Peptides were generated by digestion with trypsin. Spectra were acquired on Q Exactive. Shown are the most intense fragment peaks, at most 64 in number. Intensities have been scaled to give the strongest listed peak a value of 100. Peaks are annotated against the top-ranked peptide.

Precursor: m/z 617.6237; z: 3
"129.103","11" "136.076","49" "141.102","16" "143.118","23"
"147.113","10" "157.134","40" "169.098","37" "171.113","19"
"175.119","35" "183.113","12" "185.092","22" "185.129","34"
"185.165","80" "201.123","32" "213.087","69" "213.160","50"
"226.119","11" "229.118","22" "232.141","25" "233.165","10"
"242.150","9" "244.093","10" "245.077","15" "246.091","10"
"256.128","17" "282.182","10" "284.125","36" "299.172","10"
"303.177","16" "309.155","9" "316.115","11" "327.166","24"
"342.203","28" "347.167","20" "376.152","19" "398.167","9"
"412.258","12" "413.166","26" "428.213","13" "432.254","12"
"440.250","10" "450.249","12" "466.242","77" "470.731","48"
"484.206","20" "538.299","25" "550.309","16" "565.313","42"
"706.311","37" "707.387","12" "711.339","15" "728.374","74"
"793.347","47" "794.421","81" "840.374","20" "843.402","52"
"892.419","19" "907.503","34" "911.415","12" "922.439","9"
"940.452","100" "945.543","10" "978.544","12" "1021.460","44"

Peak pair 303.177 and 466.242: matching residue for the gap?
A difference of 163.065 is observed; it matches tyrosine (Y), residue mass 163.063.

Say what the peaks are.
175.119 = y1 +R; 303.177 = y2 +Q; 466.242 = y3 +Y; 565.313 = y4 +V; 728.374 = y5 +Y; 843.402 = y6 +D; 940.452 = y7 +P; 470.731 = y7^2; 185.129 = b2 +AL; 428.213 = b4 +EN; 711.339 = b7 +PAD; 840.374 = b8 +E; 911.415 = b9 +A; 922.439 = y7-H2O; 157.134 = a2; 284.125 = int. PAD; 316.115 = int. ADE; 376.152 = int. PDY; 398.167 = int. NPAD; 413.166 = int. PADE; 484.206 = int. PADEA; 136.076 = imm(Y)

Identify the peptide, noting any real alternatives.
ALENPADEAPDYVYQR
Match probability: 0.99
Next best: none